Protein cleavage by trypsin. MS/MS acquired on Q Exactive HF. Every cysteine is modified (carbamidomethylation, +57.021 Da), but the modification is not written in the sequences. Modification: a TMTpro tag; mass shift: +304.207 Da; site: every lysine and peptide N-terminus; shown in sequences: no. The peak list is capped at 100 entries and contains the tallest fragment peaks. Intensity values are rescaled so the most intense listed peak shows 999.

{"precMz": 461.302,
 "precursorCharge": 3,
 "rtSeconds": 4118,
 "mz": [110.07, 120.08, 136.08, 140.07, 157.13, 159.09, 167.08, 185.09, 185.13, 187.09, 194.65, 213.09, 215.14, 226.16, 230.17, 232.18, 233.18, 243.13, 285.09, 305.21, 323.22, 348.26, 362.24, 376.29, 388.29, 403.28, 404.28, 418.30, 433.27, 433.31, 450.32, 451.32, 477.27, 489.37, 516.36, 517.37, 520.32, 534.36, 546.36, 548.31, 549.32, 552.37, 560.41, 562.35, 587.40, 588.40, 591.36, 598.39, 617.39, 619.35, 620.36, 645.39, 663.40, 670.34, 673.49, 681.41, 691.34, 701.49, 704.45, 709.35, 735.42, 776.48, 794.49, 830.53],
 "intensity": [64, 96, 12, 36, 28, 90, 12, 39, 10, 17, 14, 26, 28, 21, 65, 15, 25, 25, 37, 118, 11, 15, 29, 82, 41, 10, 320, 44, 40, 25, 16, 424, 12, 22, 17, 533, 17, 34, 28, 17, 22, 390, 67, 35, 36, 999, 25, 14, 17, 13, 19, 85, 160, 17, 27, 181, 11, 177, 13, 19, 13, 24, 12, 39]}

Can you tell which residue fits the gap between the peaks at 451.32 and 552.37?
The distance between the peaks is 101.05, which fits the residue mass of threonine (T), 101.05.

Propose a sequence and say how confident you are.
VLAIETK (99%)

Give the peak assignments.
internal-LA-CO (157.13); internal-LA (185.13); internal-IE-CO (215.14); y1^2+ (226.16); internal-IE (243.13); whole tag (305.21); a1 (376.29); b1 (404.28); y5^2+ (433.27); y1-H2O (433.31); y1 (451.32); a2 (489.37); b2 (517.37); y2-H2O (534.36); y2 (552.37); a3 (560.41); b3 (588.40); y3-H2O (663.40); a4 (673.49); y3 (681.41); b4 (701.49); y4-H2O (776.48); y4 (794.49); b5 (830.53)

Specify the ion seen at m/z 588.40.
The ion b3 gives the peak at m/z 588.40; it corresponds to the first 3 residues (VLA), charge 1+.

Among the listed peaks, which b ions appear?
b1, b2, b3, b4 and b5.